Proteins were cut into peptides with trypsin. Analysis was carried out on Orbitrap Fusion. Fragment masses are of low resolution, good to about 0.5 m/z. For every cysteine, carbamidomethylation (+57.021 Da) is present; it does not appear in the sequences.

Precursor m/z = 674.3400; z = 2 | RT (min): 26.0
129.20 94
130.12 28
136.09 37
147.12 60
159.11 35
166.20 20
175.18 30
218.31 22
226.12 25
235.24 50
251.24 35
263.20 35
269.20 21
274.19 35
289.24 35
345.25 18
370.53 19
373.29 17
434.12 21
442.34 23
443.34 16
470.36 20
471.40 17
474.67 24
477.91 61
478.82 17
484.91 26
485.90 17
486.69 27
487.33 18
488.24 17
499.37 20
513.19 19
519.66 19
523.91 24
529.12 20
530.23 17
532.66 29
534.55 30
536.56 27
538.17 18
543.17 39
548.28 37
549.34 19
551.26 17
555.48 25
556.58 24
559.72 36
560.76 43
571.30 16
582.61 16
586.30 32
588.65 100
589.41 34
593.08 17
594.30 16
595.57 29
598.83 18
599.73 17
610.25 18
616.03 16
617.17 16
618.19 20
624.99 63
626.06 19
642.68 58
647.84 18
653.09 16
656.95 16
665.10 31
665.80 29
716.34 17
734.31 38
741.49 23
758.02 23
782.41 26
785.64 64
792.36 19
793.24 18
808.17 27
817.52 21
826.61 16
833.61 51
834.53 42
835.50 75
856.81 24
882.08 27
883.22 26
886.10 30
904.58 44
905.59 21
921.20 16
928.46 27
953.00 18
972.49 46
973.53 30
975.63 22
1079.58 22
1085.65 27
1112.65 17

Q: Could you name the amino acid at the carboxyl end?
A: Lysine, symbol K.

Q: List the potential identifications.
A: VYLHTADAGMAAK (very high)

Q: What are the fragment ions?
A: y1-H2O = 129.20 | imm Y = 136.09 | y1 = 147.12 | y2 = 218.31 | a2 = 235.24 | b2 = 263.20 | y3 = 289.24 | b4 = 513.19 | y6 = 548.28 | y12++ = 624.99 | precursor-H2O++ = 665.10 | y8-H2O = 716.34 | y8 = 734.31 | b7-H2O = 782.41 | y9 = 835.50 | b9 = 928.46 | y10 = 972.49 | y10 M+1 = 973.53 | y11 = 1085.65 | b11-H2O = 1112.65

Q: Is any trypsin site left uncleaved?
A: Zero.

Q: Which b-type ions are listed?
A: b2, b4 and b9.

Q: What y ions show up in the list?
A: y1, y2, y3, y6, y8, y9, y10, y11 and y12.